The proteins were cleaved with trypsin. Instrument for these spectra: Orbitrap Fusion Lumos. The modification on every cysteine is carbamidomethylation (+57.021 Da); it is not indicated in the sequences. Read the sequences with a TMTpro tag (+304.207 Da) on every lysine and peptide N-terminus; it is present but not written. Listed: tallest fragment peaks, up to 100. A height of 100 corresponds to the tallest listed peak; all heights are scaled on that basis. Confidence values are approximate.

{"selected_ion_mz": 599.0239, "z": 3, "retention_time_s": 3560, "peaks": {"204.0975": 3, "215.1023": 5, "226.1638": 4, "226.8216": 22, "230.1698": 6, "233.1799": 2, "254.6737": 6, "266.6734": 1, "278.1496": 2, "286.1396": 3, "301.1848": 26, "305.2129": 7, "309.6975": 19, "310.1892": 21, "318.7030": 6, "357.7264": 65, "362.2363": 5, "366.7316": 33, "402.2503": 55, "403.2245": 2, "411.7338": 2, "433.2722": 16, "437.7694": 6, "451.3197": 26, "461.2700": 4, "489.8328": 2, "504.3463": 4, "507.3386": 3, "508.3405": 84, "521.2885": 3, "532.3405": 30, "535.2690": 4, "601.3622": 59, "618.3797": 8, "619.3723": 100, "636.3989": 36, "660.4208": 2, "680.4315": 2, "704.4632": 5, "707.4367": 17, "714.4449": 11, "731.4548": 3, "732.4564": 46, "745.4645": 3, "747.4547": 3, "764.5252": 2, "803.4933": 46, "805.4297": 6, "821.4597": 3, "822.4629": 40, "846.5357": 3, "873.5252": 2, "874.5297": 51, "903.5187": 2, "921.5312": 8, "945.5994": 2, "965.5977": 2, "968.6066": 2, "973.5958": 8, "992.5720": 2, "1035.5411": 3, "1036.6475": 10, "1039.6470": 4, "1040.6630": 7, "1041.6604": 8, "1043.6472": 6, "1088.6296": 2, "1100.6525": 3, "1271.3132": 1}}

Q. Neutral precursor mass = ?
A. The calculation (m/z − 1.00728) × 3 returns 1794.050 Da.

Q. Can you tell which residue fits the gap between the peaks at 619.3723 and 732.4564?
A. The gap is 113.0841, which matches leucine or isoleucine (L/I), residue mass 113.0841.

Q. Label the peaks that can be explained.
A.
451.32: y_1
226.16: y_1(2+)
508.34: y_2
254.67: y_2(2+)
636.40: y_3
318.70: y_3(2+)
707.44: y_4
822.46: y_5
411.73: y_5(2+)
921.53: y_6
461.27: y_6(2+)
992.57: y_7
362.24: b_1
433.27: b_2
532.34: b_3
619.37: b_4
732.46: b_5
803.49: b_6
874.53: b_7
973.60: b_8
1088.63: b_9
310.19: y_3-17(2+)
805.43: y_5-17
403.22: y_5-17(2+)
601.36: b_4-18
714.44: b_5-18
504.35: a_3
704.46: a_5
846.54: a_7
945.60: a_8
215.10: internal VN[Deamidated]
286.14: internal AVN[Deamidated]
305.21: tag ion

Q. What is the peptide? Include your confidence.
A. GAVSLAAVN[Deamidated]AQGK 99%

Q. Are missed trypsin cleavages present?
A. No missed cleavages.